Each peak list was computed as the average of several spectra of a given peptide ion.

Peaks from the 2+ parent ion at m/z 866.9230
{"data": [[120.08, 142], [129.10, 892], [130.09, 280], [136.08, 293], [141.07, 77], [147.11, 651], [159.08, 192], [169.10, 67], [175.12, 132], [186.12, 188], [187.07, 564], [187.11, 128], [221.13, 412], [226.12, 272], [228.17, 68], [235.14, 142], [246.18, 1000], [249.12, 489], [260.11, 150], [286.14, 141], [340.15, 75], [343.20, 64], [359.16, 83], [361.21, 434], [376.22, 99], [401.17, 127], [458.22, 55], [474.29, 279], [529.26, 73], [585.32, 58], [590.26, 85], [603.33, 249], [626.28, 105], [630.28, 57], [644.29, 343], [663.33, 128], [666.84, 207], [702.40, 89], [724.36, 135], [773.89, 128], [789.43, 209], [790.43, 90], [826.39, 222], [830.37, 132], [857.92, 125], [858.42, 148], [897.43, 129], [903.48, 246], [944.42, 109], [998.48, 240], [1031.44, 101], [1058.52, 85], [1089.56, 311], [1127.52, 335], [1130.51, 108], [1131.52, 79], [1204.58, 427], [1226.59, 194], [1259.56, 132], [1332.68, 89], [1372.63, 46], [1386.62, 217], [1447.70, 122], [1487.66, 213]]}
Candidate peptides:
  GEVDKDWNSVEIDVK (confidence 99%)
Modifications: none; Molecular formula: C75H117N19O28; Backbone bonds with an ion: 13 of 14; Species: Escherichia coli; Residues whose order the peaks leave open: G1-E2
Matched peaks:
147.11,y(1)
246.18,y(2)
361.21,y(3)
474.29,y(4)
603.33,y(5)
702.40,y(6)
789.43,y(7)
903.48,y(8)
1089.56,y(9)
1204.58,y(10)
1332.68,y(11)
666.84,y(11)^2+
1447.70,y(12)
724.36,y(12)^2+
773.89,y(13)^2+
187.07,b(2)
286.14,b(3)
401.17,b(4)
529.26,b(5)
644.29,b(6)
830.37,b(7)
1031.44,b(9)
1130.51,b(10)
1259.56,b(11)
630.28,b(11)^2+
1372.63,b(12)
1487.66,b(13)
129.10,y(1)-18
130.09,y(1)-17
228.17,y(2)-18
343.20,y(3)-18
585.32,y(5)-18
626.28,b(6)-18
159.08,a(2)
857.92,parent-18^2+
169.10,internal SV-18
187.11,internal SV
359.16,internal DKD
458.22,internal VDKD
790.43,y(7) 13C
858.42,parent-18^2+ 13C
1131.52,b(10) 13C

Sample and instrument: The material is from Escherichia coli. Fragmentation was carried out by HCD.